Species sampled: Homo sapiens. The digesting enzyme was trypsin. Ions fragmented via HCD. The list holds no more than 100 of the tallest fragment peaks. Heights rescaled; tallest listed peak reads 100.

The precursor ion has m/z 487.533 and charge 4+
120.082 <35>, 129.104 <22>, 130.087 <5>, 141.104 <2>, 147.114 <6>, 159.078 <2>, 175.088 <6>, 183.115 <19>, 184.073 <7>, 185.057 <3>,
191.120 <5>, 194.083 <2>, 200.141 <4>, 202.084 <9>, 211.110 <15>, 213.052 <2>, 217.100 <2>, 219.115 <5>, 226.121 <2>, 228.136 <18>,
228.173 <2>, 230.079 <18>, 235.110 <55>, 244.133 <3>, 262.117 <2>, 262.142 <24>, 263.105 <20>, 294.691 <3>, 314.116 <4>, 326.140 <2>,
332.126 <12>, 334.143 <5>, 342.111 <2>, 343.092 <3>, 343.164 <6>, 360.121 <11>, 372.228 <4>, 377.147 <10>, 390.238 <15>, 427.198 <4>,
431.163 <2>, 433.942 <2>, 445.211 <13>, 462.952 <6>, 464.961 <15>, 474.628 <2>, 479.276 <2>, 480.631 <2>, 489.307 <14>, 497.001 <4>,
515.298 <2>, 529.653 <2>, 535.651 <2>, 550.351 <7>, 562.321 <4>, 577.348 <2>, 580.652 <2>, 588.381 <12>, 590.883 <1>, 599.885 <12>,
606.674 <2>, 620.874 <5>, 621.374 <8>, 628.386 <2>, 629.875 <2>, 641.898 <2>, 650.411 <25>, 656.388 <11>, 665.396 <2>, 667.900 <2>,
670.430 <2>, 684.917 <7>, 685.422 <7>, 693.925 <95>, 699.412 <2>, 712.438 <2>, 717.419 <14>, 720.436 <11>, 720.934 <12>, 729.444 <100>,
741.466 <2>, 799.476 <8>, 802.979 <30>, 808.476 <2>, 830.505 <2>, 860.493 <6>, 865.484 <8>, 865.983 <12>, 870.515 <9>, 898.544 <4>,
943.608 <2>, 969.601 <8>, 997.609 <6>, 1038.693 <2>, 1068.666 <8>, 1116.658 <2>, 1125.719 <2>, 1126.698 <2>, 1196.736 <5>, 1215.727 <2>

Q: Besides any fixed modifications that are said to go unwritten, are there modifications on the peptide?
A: No modification to report.

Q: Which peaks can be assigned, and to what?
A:
- 120.082: imm(F)
- 129.104: y1-H2O
- 130.087: y1-NH3
- 147.114: y1
- 159.078: internal-AS
- 191.120: internal-FA-CO
- 200.141: a2
- 202.084: internal-ND-CO
- 211.110: b2-NH3
- 219.115: internal-FA
- 228.136: b2
- 228.173: internal-VK
- 230.079: internal-ND
- 235.110: internal-DF-CO
- 244.133: y2-H2O
- 262.142: y2
- 263.105: internal-DF
- 294.691: y5++
- 326.140: b3-NH3
- 334.143: internal-DFA
- 343.164: b3
- 372.228: y3-H2O
- 377.147: internal-NDF
- 390.238: y3
- 433.942: y11+++
- 462.952: y12+++
- 489.307: y4
- 535.651: y14+++
- 550.351: y9++
- 588.381: y5
- 590.883: y10-H2O++
- 599.885: y10++
- 641.898: y11-NH3++
- 650.411: y11++
- 684.917: y12-H2O++
- 685.422: y12-H2O++ 13C
- 693.925: y12++
- 699.412: y6-H2O
- 717.419: y6
- 720.436: y13-H2O++
- 720.934: y13-NH3++
- 729.444: y13++
- 802.979: y14++
- 830.505: y7
- 860.493: y15++

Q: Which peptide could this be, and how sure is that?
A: LNDFASTVRILEVVKDK (99%)